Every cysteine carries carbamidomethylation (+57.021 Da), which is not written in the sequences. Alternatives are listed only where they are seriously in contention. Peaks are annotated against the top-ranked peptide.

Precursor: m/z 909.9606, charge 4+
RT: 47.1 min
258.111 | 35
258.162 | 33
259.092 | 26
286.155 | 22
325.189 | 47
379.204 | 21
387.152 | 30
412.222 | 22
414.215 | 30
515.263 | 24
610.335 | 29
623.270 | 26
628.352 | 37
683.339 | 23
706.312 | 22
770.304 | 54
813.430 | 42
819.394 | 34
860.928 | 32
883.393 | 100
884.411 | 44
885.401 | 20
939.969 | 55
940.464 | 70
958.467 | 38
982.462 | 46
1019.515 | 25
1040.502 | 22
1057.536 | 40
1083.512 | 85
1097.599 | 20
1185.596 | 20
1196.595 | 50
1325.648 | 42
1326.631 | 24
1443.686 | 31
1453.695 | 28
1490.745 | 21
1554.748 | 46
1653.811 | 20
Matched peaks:
m/z 379.204: y_3+
m/z 623.270: y_5+
m/z 770.304: y_6+
m/z 883.393: y_7+
m/z 982.462: y_8+
m/z 1083.512: y_9+
m/z 1196.595: y_10+
m/z 1325.648: y_11+
m/z 1453.695: y_12+
m/z 1554.748: y_13+
m/z 1653.811: y_14+
m/z 939.969: y_16++
m/z 286.155: b_2+
m/z 414.215: b_3+
m/z 515.263: b_4+
m/z 628.352: b_5+
m/z 958.467: b_8+
m/z 1057.536: b_9+
m/z 1185.596: b_10+
m/z 1443.686: b_12+
m/z 706.312: y_6-CH4SO+
m/z 819.394: y_7-CH4SO+
m/z 1019.515: y_9-CH4SO+
m/z 1490.745: y_13-CH4SO+
m/z 610.335: b_5-H2O+
m/z 940.464: b_8-H2O+
m/z 1040.502: b_9-NH3+
m/z 258.162: a_2+
m/z 258.111: int QE
m/z 259.092: int EE
m/z 325.189: int PQV
m/z 387.152: int QEE
m/z 412.222: int SPQV
m/z 683.339: int PQVTQE
First choice: WVQTLSDQVQEELLSPQVTQELTVLM[+15.9949]EDTMK picked at isotope +2 [almost certain]
Modifications: oxidation on M26
Chemical formula: C157H256N38O56S2
Share of listed intensity explained: 87%
Protein: Apolipoprotein E (APOE, F6VBP9)
Position in protein: 54-84
Species: Equus caballus

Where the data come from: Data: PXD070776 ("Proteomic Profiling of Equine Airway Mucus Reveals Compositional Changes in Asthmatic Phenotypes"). The sample comes from Equus caballus. The study asks how the protein composition of airway mucus changes in equine asthma. Mucus was isolated from bronchoalveolar lavage fluid of healthy horses and of horses with mild to moderate or severe asthma, mostly in technical triplicate, and quantified by label-free proteomics. Sample conditions: material: airway mucus from bronchoalveolar lavage fluid; extract: Alcian Blue precipitated mucus pellet, FASP tryptic digest. The sample was digested using trypsin. The instrument in this experiment was Q Exactive HF; ions were fragmented by HCD.